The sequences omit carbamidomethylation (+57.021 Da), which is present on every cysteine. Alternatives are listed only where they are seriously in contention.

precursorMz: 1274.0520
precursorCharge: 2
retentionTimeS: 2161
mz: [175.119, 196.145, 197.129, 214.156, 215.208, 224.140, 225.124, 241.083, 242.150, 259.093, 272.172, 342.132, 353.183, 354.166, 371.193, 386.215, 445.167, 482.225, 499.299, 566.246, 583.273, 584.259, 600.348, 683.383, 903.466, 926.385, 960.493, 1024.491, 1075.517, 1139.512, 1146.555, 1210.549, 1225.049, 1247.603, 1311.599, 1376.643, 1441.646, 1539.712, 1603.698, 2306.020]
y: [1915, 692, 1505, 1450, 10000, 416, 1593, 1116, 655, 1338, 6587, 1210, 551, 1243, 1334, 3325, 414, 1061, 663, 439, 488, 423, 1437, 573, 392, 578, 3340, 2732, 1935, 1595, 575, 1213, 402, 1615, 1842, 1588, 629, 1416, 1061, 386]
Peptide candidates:
  QLEETNNDYETADGGYM[Oxidation]TLNPR | 99%
Mods: oxidation on M17 | Mass error: +1.1 ppm | Bond coverage: 12 of 21 | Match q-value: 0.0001 | Source protein: Low affinity immunoglobulin gamma Fc region receptor II-a (FCGR2A, P12318) | Species: Homo sapiens | Order not shown by the fragments: Q1-L2, E4-D8, Y9-E10, G14-M17
Fragment matches: 175.119 [y1]; 214.156 [a2]; 224.140 [b2-H2O]; 225.124 [b2-NH3]; 241.083 [internal-EE-H2O]; 242.150 [b2]; 259.093 [internal-EE]; 272.172 [y2]; 353.183 [b3-H2O]; 354.166 [b3-NH3]; 371.193 [b3]; 386.215 [y3]; 445.167 [internal-TNND]; 482.225 [b4-H2O]; 499.299 [y4]; 583.273 [b5-H2O]; 584.259 [b5-NH3]; 600.348 [y5]; 683.383 [y6-CH4SO]; 903.466 [y8-CH4SO]; 926.385 [b8-H2O]; 960.493 [y9-CH4SO]; 1024.491 [y9]; 1075.517 [y10-CH4SO]; 1139.512 [y10]; 1146.555 [y11-CH4SO]; 1210.549 [y11]; 1247.603 [y12-CH4SO]; 1311.599 [y12]; 1376.643 [y13-CH4SO]; 1539.712 [y14-CH4SO]; 1603.698 [y14]

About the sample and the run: Recorded for this sample: material: SDS-PAGE gel band of immunoprecipitate; treatment: immunoprecipitation with monoclonal antibody; extract: antibody pull-down, in-gel digest. The digestion used trypsin. The experiment used HCD for fragmentation.